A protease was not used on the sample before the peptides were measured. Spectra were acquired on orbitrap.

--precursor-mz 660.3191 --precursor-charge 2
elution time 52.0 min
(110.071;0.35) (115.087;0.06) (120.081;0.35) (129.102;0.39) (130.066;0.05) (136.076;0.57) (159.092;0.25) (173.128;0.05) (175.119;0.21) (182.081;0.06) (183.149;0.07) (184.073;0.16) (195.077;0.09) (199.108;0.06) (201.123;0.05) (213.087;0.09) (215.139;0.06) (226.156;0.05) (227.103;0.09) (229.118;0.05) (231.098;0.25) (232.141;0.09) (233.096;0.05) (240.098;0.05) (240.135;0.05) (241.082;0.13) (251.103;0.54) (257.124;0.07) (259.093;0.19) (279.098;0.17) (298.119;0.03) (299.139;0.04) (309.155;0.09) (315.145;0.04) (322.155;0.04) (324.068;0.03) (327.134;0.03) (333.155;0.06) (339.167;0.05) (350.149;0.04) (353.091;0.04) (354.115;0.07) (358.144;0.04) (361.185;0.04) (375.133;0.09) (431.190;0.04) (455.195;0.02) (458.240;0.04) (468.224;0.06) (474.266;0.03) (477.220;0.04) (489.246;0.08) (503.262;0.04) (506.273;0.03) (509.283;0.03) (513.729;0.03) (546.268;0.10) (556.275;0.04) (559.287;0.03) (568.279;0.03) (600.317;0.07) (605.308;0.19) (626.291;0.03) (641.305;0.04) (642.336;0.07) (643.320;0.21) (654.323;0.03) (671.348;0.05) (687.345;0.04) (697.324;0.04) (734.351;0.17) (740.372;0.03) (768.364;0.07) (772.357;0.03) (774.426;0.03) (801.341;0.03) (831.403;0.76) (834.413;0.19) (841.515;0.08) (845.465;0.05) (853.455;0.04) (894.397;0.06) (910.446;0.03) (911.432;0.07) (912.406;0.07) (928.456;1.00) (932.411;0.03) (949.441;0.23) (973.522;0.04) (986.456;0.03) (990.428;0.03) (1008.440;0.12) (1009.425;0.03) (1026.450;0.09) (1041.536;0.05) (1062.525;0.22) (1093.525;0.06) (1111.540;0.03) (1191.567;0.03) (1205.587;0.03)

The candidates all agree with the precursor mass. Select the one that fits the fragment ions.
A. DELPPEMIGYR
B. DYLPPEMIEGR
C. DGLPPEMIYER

B, sequence DYLPPEMIEGR. Ion matches (b and y): 2 for A, 10 for B and 1 for C.

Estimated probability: 99%
Peak labels: 136.08 -> imm(Y), 175.12 -> y1, 232.14 -> y2, 251.10 -> a2, 279.10 -> b2, 358.14 -> internal-PEM, 361.19 -> y3, 455.20 -> internal-PPEM, 474.27 -> y4, 568.28 -> b5-18, 605.31 -> y5, 697.32 -> b6-18, 734.35 -> y6, 831.40 -> y7, 910.45 -> y8-18, 911.43 -> y8-17, 928.46 -> y8, 1041.54 -> y9